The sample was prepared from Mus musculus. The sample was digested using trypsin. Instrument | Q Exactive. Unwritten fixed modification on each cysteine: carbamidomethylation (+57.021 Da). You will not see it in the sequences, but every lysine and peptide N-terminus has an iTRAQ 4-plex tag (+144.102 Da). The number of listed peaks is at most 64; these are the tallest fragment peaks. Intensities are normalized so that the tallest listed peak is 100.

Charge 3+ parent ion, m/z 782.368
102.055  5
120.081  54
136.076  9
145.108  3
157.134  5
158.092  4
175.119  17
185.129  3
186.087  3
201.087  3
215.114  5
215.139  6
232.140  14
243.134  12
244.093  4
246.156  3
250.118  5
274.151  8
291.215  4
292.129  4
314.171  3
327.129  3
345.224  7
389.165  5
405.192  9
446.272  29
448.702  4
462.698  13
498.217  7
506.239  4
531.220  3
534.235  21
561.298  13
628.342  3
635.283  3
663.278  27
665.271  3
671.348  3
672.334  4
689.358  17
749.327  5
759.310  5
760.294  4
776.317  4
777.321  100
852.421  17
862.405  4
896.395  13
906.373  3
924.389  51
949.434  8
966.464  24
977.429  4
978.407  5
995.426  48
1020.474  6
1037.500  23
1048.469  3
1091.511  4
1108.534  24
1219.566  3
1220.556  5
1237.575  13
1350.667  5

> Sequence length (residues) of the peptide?
It contains 19 residues.

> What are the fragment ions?
175.119 = y1, 232.140 = y2, 345.224 = y3, 446.272 = y4, 561.298 = y5, 689.358 = y6, 852.421 = y7, 966.464 = y8, 1037.500 = y9, 1108.534 = y10, 1350.667 = y12, 274.151 = b1, 405.192 = b2, 534.235 = b3, 663.278 = b4, 777.321 = b5, 924.389 = b6, 995.426 = b7, 158.092 = y1-NH3, 215.114 = y2-NH3, 671.348 = y6-H2O, 672.334 = y6-NH3, 949.434 = y8-NH3, 1020.474 = y9-NH3, 1091.511 = y10-NH3, 1220.556 = y11-NH3, 759.310 = b5-H2O, 760.294 = b5-NH3, 906.373 = b6-H2O, 978.407 = b7-NH3, 246.156 = a1, 506.239 = a3, 635.283 = a4, 749.327 = a5, 896.395 = a6, 157.134 = AL-CO internal, 185.129 = AL internal, 186.087 = AN internal, 201.087 = EA internal, 215.139 = TI internal, 243.134 = LE internal, 244.093 = EN internal, 292.129 = YQ internal, 314.171 = ALE internal, 102.055 = immonium E, 120.081 = immonium F, 136.076 = immonium Y, 145.108 = tag ion

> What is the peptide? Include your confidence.
EMEENFALEAANYQDTIGR 0.99

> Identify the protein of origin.
Vimentin (Vim, P20152), residues 346 to 364.